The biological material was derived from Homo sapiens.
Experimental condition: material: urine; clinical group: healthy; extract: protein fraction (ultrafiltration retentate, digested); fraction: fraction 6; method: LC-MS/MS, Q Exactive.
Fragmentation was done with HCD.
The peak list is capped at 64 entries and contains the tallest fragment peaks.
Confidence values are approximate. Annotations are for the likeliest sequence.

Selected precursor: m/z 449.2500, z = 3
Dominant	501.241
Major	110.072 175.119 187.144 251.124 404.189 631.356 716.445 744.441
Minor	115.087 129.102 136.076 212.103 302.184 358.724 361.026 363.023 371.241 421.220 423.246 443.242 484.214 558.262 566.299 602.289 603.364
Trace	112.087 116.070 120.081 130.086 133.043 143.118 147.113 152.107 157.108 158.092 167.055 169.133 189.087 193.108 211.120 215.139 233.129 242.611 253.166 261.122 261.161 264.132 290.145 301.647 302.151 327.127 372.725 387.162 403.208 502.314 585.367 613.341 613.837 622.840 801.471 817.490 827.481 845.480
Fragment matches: R-NH3 immonium at 112.087, Y immonium at 136.076, y(1)-H2O at 157.108, y(1)-NH3 at 158.092, y(1) at 175.119, a(2) at 187.144, int. PN at 212.103, b(2) at 215.139, int. PY-CO at 233.129, y(4)-NH3 2+ at 242.611, y(4) 2+ at 251.124, int. PY at 261.122, y(2) at 290.145, y(5) 2+ at 301.647, int. PND at 327.127, b(3) at 371.241, b(6) 2+ at 372.725, y(3)-NH3 at 387.162, y(3) at 404.189, b(7) 2+ at 423.246, prec-H2O 3+ at 443.242, y(4)-NH3 at 484.214, y(4) at 501.241, y(9) 2+ at 566.299, y(5) at 602.289, a(5) at 603.364, b(5)-H2O at 613.341, y(10)-H2O 2+ at 613.837, y(10) 2+ at 622.840, b(5) at 631.356, a(6) at 716.445, b(6) at 744.441, a(7) at 817.490, b(7)-H2O at 827.481, b(7) at 845.480
Proposed peptide: TLRPYLTPNDR
Posterior probability: 0.90
Formula: C59H96N18O18
Calculated monoisotopic mass: 1344.7150 Da
Precursor mass error: +9.8 ppm
Species: Homo sapiens
Order not shown by the fragments: P4-Y5